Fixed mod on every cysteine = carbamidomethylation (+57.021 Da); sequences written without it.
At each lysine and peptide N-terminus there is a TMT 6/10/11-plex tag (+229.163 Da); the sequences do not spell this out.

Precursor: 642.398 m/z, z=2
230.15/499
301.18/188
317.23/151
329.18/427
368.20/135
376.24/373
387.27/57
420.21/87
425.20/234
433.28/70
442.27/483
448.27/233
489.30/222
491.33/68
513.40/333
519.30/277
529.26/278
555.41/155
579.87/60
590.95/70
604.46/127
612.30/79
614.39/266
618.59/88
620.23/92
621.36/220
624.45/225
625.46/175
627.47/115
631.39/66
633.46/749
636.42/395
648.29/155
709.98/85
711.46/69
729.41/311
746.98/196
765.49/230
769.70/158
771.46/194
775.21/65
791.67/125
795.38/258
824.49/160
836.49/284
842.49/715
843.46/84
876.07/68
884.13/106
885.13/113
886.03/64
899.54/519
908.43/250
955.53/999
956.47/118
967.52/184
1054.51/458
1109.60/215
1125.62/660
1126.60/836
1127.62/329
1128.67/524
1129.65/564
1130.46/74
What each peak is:
* 555.41 = y5
* 771.46 = y7 +ES
* 842.49 = y8 +A
* 955.53 = y9 +L
* 329.18 = b1 +V
* 513.40 = b3 +LA
* 729.41 = b5 +ES
* 899.54 = b7 +LG
* 1109.60 = b9 +PL
* 368.20 = y3-17
* 425.20 = y4-17
* 711.46 = b5-18
* 824.49 = b6-18
* 301.18 = a1
* 614.39 = a4
* 442.27 = y4 or b2
* 624.45 = b4-18 or y6-18
* 633.46 = parent-18^2
* 843.46 = y8 iso1
* 956.47 = y9 iso1
Possible sequences:
* VLAESLGPLR (very high)
Molecular formula: C55[13C]4H103N14[15N]O16; Matched intensity: 41%; Bonds covered: 6 of 9; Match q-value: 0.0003; Taxon: Homo sapiens; Order not shown by the fragments: E4-S5, L6-G7, P8-L9

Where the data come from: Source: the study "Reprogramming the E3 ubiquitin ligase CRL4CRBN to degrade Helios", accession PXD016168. The sample originates from Homo sapiens. Proteins were proteolysed with trypsin. Acquisition details: instrument Orbitrap Fusion Lumos, fragmentation CID. Fragments were measured at unit resolution, so match them within 0.5 m/z.